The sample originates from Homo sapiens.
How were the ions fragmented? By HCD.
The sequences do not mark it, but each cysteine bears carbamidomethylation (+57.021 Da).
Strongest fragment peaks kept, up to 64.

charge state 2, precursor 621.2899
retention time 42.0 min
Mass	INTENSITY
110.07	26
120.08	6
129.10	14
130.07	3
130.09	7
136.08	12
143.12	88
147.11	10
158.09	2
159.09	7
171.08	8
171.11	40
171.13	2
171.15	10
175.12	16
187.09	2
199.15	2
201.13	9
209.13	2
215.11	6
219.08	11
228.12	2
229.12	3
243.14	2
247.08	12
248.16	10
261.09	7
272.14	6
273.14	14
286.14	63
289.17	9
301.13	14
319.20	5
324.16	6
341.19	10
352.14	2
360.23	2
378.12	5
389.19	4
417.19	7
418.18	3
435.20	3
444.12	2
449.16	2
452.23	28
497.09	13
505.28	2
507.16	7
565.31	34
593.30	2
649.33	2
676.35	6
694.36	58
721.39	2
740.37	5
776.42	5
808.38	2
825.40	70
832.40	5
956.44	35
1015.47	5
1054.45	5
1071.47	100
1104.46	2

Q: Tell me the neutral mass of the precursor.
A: The m/z less the proton mass (1.00728), all multiplied by 2, is 1240.565 Da.

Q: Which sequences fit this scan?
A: AVDMMELYNR (secure, 99%)

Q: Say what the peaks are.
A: 136.08 = imm. Y, 143.12 = a2, 158.09 = y1-17, 171.11 = b2, 175.12 = y1, 215.11 = VD internal, 219.08 = DM-28 internal, 243.14 = EL internal, 247.08 = DM internal, 261.09 = ME internal, 272.14 = y2-17, 286.14 = b3, 289.17 = y2, 378.12 = DMM internal, 389.19 = a4, 417.19 = b4, 435.20 = y3-17, 452.23 = y3, 507.16 = DMME internal, 565.31 = y4, 676.35 = y5-18, 694.36 = y5, 808.38 = y6-17, 825.40 = y6, 956.44 = y7, 1054.45 = y8-17, 1071.47 = y8